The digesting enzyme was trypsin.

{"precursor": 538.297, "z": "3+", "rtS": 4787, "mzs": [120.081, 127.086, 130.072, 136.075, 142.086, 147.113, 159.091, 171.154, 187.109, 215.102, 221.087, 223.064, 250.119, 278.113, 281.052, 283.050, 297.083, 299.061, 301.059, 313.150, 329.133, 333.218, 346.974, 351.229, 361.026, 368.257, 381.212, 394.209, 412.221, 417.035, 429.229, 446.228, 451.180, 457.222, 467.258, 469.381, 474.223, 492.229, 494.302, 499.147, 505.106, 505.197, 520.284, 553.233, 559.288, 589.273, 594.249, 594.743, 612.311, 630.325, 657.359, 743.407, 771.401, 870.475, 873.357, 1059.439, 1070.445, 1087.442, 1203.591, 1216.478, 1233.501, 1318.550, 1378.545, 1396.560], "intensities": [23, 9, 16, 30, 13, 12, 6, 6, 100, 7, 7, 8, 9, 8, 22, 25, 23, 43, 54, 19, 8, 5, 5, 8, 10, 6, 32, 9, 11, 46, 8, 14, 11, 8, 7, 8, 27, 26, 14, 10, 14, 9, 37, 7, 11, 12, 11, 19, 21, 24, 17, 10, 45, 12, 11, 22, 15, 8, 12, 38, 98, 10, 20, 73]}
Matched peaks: 147.113 [y1 +K], 381.212 [y3 +SF], 494.302 [y4 +I], 657.359 [y5 +Y], 771.401 [y6 +N], 870.475 [y7 +V], 313.150 [b3 +PNT], 412.221 [b4 +V], 559.288 [b5 +F], 630.325 [b6 +A], 743.407 [b7 +L], 394.209 [b4-H2O], 612.311 [b6-H2O], 120.081 [immonium F], 136.075 [immonium Y]
Top candidate: PNTVFALVNYISFK
Confidence: near certain, 99%
Mods: none
Elemental formula: C78H117N17O20
Explained intensity: 23%